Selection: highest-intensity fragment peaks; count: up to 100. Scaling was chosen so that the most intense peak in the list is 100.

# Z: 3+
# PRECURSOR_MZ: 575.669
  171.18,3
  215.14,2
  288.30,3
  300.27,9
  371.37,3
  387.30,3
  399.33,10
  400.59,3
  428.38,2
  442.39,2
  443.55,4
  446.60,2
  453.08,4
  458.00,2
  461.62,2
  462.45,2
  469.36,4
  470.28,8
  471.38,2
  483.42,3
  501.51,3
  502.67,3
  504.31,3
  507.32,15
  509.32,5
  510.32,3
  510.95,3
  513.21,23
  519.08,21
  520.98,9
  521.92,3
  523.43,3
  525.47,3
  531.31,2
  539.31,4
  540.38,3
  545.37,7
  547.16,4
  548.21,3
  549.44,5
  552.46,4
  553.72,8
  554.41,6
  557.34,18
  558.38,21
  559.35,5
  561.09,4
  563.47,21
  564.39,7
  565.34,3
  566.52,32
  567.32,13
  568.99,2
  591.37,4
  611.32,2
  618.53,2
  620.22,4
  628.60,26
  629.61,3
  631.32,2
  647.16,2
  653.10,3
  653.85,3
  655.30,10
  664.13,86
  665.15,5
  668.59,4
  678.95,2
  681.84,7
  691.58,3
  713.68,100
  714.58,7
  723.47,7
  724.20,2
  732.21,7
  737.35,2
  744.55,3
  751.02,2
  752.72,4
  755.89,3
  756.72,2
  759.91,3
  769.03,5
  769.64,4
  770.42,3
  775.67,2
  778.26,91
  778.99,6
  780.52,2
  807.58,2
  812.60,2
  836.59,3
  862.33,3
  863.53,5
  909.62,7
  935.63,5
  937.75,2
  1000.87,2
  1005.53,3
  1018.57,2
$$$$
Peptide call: GLEVANTGAAIKVPVGTK - 90%
Mods: none | Intensity explained: 57% | Bond coverage: 7 of 17 | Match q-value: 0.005 | Observed mass: 1723.985 Da
Annotated peaks:
713.68,y15++
778.26,y16++
664.13,y14++
566.52,b6-H2O
628.60,y13++
513.21,y16-H2O+++
519.08,y16+++
563.47,b12++
399.33,b4
655.30,y14-H2O++ or y14-NH3++
300.27,b3
520.98,y11++
470.28,b5
501.51,y5
171.18,b2
471.38,b5 M+1

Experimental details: Species listed for the study: Bathymodiolus thermophilus and Bathymodiolus azoricus. Conditions of this sample: material: gill tissue. Digestion: trypsin. Expect fragment mass errors of up to 0.5 m/z.